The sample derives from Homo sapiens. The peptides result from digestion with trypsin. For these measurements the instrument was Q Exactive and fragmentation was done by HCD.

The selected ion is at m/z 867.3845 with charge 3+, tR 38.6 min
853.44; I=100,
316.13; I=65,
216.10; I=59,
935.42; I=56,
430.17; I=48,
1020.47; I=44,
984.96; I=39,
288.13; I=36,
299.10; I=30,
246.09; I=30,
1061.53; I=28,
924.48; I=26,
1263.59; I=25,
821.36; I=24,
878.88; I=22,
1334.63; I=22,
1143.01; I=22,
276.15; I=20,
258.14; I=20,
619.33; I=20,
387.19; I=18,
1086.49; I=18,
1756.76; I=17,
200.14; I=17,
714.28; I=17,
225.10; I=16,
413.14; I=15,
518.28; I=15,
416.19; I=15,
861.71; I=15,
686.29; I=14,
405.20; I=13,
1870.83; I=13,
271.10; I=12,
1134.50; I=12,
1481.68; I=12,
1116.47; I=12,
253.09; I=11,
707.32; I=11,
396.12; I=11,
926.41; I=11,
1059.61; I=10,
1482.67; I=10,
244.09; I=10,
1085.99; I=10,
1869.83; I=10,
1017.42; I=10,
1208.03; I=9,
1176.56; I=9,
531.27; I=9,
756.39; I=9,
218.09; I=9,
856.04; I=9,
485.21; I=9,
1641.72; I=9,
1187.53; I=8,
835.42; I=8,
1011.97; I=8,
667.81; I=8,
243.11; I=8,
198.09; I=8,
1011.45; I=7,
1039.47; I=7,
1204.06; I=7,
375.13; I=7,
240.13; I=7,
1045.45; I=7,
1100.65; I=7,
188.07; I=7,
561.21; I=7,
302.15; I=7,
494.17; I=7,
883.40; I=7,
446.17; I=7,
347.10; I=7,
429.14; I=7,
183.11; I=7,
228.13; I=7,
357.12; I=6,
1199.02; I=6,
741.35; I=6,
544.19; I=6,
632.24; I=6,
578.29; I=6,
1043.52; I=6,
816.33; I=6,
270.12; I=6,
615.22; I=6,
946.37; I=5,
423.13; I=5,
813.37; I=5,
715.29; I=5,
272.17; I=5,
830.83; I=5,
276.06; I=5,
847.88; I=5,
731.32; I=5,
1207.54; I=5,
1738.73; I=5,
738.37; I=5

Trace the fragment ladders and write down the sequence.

Precursor m/z = 867.3845, charge = 3+, neutral mass = 2599.132 Da.

Take water plus a proton (19.018) as the start and read the y series from the C-terminus:
y2 276.15: +257.13 = a gap (could be A + W, or E + K, or R + T, in either order)
y3 405.20: +129.05 = E
y4 518.28: +113.08 = L/I
y5 619.33: +101.05 = T
y6 756.39: +137.06 = H
y7 853.44: +97.05 = P
y8 924.48: +71.04 = A
y9 1061.53: +137.05 = H
y10 1176.56: +115.03 = D
y11 1263.59: +87.03 = S
y12 1334.63: +71.04 = A
y13 1481.68: +147.05 = F
y14 1641.72: +160.04 = C(+57.02)
y15 1756.76: +115.04 = D
y16 1869.83: +113.07 = L/I
Between the last y ion and the whole peptide (MH+): 730.31 = residues not identified by this step

b fragments, read from the N-terminus, starting with one proton (1.007):
b2 316.13: +315.12 = a gap (could be E + W, in either order)
b3 430.17: +114.04 = N
b4 561.21: +131.04 = M
b5 632.24: +71.03 = A
b6 731.32: +99.08 = V

Reading, N- to C-terminus: [gap 315.12]NMAVLDC[Carbamidomethyl]FASDHAPHTLE[gap 257.13] (unresolved stretches are given as masses). Any L could be I.

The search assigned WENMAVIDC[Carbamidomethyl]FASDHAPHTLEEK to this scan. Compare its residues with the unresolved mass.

WE weighs 315.122, for the gap of 315.12.
EK weighs 257.138, for the gap of 257.13.
Its calculated mass is 2599.147 Da, and the precursor gives 2599.132.

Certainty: 0.99
Marked peaks:
853.44,y7
316.13,b2
935.42,y16++
430.17,b3
1020.47,y18++
984.96,y17++
288.13,a2
246.09,internal-NM
1061.53,y9
924.48,y8
1263.59,y11
821.36,y14++
878.88,y15++
1334.63,y12
1143.01,y20++
276.15,y2
258.14,y2-H2O
619.33,y5
387.19,y3-H2O
1086.49,y19++ 13C
1756.76,y15
714.28,b6-NH3
413.14,b3-NH3
518.28,y4
416.19,internal-NMAV
861.71,precursor-NH3+++
405.20,y3
1870.83,y16 13C
1134.50,y20-NH3++
1481.68,y13
926.41,y16-H2O++
244.09,internal-EN
1085.99,y19++
1869.83,y16
1176.56,y10
531.27,y9++
756.39,y6
218.09,internal-NM-CO
1641.72,y14
835.42,y7-H2O
1011.97,y18-NH3++
667.81,y12++
1011.45,y18-H2O++
375.13,internal-ENM
561.21,b4
302.15,internal-MAV
494.17,internal-DC[Carbamidomethyl]FA
446.17,internal-ENMA
357.12,internal-ENM-H2O
1199.02,y21-NH3++
741.35,y13++
544.19,b4-NH3
632.24,b5
578.29,internal-PHTLE
1043.52,y9-H2O
615.22,b5-NH3
423.13,internal-DC[Carbamidomethyl]F
276.06,internal-DC[Carbamidomethyl]
731.32,b6
1207.54,y21++
1738.73,y15-H2O
738.37,y6-H2O